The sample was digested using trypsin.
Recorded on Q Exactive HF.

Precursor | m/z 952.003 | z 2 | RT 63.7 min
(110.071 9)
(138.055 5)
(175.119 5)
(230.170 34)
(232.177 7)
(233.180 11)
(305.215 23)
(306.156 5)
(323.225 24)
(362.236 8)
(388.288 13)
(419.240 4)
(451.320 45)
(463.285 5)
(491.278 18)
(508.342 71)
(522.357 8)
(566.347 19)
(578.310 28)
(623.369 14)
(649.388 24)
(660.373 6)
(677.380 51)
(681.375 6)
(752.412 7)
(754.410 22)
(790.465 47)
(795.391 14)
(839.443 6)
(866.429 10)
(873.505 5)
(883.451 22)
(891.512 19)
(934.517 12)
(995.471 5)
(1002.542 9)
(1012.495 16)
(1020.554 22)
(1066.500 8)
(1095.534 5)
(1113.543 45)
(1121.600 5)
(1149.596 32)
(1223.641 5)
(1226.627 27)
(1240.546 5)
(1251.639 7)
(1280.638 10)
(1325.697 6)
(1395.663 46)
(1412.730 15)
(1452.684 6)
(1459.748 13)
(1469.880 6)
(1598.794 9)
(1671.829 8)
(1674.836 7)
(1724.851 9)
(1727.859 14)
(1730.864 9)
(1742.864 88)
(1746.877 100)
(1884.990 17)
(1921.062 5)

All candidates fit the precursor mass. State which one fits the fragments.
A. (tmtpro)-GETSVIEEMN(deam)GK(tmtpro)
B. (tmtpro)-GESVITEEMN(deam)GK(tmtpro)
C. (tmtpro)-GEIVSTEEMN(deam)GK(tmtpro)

(B)
b and y ions with a match: 15 for A, 21 for B and 17 for C.

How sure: 0.99
Marked peaks: whole tag at 305.215 | b1+ at 362.236 | y1+ at 451.320 | a2+ at 463.285 | b2+ at 491.278 | y2+ at 508.342 | b3+ at 578.310 | y3+ at 623.369 | a4+ at 649.388 | b4+ at 677.380 | y4+ at 754.410 | b5+ at 790.465 | y5-NH3+ at 866.429 | b6-H2O+ at 873.505 | y5+ at 883.451 | b6+ at 891.512 | y6-NH3+ at 995.471 | b7-H2O+ at 1002.542 | y6+ at 1012.495 | b7+ at 1020.554 | y7-H2O+ at 1095.534 | y7+ at 1113.543 | a8+ at 1121.600 | b8+ at 1149.596 | y8+ at 1226.627 | b9+ at 1280.638 | y9+ at 1325.697 | b10+ at 1395.663 | y10+ at 1412.730 | b11+ at 1452.684